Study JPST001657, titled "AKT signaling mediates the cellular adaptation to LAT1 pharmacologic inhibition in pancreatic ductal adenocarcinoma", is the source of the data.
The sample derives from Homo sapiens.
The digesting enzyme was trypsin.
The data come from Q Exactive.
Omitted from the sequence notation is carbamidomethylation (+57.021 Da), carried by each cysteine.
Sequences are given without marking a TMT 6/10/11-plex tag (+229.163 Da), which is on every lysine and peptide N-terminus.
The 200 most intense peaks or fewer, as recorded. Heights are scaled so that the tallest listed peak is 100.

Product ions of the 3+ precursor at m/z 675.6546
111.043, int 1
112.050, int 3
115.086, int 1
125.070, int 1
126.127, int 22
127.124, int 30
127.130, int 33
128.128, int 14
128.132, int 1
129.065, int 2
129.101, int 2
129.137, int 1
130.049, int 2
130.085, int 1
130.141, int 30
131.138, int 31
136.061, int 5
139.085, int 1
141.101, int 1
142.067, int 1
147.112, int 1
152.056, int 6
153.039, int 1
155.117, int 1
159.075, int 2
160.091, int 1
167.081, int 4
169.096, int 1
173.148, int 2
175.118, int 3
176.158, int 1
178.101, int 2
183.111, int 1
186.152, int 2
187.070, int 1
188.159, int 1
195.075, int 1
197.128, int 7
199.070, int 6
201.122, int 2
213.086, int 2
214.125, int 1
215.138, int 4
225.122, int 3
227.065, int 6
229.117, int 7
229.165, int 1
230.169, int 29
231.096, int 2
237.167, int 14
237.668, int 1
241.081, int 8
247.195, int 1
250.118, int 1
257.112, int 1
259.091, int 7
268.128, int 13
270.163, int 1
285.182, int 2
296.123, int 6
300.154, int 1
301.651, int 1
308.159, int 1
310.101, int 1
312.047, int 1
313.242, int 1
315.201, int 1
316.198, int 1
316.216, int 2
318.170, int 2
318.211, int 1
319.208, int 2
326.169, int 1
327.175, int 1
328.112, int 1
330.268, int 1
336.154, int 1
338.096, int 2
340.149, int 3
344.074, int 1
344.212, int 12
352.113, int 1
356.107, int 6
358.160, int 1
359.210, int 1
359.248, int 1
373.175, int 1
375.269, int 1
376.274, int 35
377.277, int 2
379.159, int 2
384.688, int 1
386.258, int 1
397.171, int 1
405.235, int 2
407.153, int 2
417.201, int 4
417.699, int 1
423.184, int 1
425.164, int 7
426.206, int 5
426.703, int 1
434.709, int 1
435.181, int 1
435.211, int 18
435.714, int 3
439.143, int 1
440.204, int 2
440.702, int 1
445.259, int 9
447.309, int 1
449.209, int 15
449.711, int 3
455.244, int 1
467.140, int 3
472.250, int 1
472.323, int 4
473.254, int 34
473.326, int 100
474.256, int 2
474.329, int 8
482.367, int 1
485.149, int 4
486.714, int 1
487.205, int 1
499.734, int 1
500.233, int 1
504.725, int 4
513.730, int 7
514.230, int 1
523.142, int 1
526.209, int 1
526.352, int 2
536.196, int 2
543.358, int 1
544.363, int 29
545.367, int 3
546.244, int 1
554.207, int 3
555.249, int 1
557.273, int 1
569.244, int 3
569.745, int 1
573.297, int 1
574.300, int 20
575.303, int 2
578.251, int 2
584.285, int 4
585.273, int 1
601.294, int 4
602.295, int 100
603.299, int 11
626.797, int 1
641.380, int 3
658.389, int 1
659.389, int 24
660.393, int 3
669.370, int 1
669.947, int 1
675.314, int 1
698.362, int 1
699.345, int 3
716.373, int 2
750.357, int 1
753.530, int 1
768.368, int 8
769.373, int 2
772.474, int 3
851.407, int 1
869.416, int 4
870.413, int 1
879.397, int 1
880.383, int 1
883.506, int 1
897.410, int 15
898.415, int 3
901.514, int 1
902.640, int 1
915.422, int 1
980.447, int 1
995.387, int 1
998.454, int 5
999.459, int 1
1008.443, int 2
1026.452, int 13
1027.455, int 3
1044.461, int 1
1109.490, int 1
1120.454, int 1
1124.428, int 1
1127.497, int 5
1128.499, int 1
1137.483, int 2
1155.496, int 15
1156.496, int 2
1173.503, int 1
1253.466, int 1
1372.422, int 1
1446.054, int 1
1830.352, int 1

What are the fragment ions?
reporter ion	126.127
reporter ion	127.124
reporter ion	127.130
reporter ion	128.128
reporter ion	128.132
reporter ion	129.137
reporter ion	130.141
reporter ion	131.138
int. AP-CO	141.101
int. DA-CO	159.075
int. AP	169.096
int. DA	187.070
int. ID-CO	201.122
int. ID	229.117
tag ion	230.169
int. EE-CO	231.096
y2++	237.167
y2++ isotope	237.668
int. EE-H2O	241.081
int. EE	259.091
int. IDA	300.154
a1	316.216
int. EID-H2O	340.149
b1	344.212
int. EID	358.160
y1-NH3	359.248
y1	376.274
y1 isotope	377.277
a2	445.259
b2-H2O	455.244
b2	473.254
y2	473.326
b2 isotope	474.256
y2 isotope	474.329
int. EEID	487.205
int. EEPS(+79.97)	523.142
y3-H2O	526.352
y3	544.363
y3 isotope	545.367
a3	574.300
a3 isotope	575.303
b3-H2O	584.285
b3-NH3	585.273
b3	602.295
b3 isotope	603.299
y4-H2O	641.380
y4	659.389
y4 isotope	660.393
b4	699.345
b5-H3PO4	768.368
b5-H3PO4 isotope	769.373
y5	772.474
y6-H2O	883.506
b6-H3PO4	897.410
b6-H3PO4 isotope	898.415
y6	901.514
b6	995.387
b7-H3PO4	1026.452
b7-H3PO4 isotope	1027.455
b7	1124.428
b8-H3PO4	1155.496
b8-H3PO4 isotope	1156.496
b8	1253.466

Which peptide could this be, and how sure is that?
NEEPS(+79.97)EEEIDAPK
Confidence in the match: 99%

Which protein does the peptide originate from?
Nucleolar RNA helicase 2 (DDX21, Q9NR30), residues 117 to 129.